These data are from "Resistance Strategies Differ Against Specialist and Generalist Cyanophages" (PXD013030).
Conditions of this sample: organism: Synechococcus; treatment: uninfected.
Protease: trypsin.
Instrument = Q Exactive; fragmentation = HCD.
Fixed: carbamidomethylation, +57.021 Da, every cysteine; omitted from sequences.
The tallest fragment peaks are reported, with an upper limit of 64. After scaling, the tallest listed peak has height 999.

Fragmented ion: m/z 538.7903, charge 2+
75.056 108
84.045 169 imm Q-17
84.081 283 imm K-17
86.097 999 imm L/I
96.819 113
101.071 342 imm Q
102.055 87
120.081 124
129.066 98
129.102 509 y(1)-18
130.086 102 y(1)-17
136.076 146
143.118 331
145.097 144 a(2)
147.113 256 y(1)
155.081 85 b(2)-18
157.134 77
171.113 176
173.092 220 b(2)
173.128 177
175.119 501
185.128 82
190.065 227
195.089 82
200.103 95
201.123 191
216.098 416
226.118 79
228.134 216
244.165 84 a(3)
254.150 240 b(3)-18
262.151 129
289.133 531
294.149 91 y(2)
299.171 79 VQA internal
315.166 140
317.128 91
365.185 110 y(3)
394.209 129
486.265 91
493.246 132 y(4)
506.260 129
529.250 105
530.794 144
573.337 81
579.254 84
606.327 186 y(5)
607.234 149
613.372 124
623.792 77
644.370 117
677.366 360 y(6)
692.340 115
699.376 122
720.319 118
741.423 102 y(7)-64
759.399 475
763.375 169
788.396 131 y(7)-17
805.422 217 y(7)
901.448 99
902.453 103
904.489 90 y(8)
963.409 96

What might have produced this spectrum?
ATVQAIQAM(ox)K (confidence 99%)

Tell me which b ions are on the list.
b2.

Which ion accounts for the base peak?
m/z 86.097 corresponds to imm L/I, i.e. the immonium ion of leucine or isoleucine.

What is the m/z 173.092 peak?
The annotation at m/z 173.092 is b(2), which stands for the first 2 residues (AT), charge 1+.

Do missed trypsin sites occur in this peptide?
No.